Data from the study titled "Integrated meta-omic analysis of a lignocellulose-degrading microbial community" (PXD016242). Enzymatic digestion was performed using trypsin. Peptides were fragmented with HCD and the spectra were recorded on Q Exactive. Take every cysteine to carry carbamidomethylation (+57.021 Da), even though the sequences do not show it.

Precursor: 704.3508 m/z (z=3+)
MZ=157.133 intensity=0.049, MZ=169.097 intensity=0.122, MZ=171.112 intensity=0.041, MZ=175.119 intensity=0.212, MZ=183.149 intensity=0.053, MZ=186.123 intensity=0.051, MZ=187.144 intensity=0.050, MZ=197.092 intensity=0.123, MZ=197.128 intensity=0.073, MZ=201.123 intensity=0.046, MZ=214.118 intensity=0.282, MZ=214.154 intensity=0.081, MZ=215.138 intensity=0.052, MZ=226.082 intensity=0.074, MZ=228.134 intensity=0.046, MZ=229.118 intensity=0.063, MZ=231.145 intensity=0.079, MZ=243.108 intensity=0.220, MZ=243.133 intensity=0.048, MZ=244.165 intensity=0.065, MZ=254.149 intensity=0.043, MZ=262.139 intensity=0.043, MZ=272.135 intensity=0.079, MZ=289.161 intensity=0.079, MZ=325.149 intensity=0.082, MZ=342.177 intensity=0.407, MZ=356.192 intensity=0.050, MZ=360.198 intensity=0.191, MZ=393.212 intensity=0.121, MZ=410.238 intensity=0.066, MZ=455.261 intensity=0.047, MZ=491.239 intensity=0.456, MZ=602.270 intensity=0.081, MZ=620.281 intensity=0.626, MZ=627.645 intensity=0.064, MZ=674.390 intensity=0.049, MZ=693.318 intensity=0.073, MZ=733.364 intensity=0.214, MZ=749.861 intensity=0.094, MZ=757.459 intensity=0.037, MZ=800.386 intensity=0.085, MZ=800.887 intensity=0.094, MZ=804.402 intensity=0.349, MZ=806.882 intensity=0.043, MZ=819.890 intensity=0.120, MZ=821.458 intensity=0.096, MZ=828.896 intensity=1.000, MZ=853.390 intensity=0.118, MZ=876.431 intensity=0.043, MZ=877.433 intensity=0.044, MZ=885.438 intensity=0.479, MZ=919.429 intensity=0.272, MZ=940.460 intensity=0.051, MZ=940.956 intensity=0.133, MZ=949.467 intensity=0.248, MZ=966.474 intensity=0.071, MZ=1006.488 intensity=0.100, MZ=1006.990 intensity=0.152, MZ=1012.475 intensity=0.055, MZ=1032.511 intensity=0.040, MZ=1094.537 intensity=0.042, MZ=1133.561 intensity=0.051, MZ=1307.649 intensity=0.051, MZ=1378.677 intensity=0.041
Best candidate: VNQIGTLTETLDAIEMANR and a sodium ion in place of a proton (+21.982 Da), position not fixed by the fragments
ID confidence: 0.90
Species: Acetivibrio thermocellus; Observed mass: 2110.031 Da
Fragment matches: y1+ = 175.119, y2+ = 289.161, y3+ = 360.198, y4+ = 491.239, y5+ = 620.281, y6+ = 733.364, y7+ = 804.402, y8+ = 919.429, y9+ = 1032.511, y10+ = 1133.561, y12++ = 693.318, y13++ = 749.861, y14++ = 800.386, y15++ = 828.896, y16++ = 885.438, y17++ = 949.467, y18++ = 1006.488, b2+ = 214.118, b3+ = 342.177, b4+ = 455.261, b12+ = 1307.649, b13+ = 1378.677, y2-NH3+ = 272.135, y5-H2O+ = 602.270, y15-H2O++ = 819.890, y16-H2O++ = 876.431, y17-H2O++ = 940.460, y17-NH3++ = 940.956, b2-NH3+ = 197.092, b3-NH3+ = 325.149, a2+ = 186.123, int. IG = 171.112, int. TL-CO = 187.144, int. TL-H2O = 197.128, int. LD-CO = 201.123, int. TL = 215.138, int. LD = 229.118, int. NQ = 243.108, int. IE = 243.133, int. NQI = 356.192, y14++ isotope = 800.887, y18++ isotope = 1006.990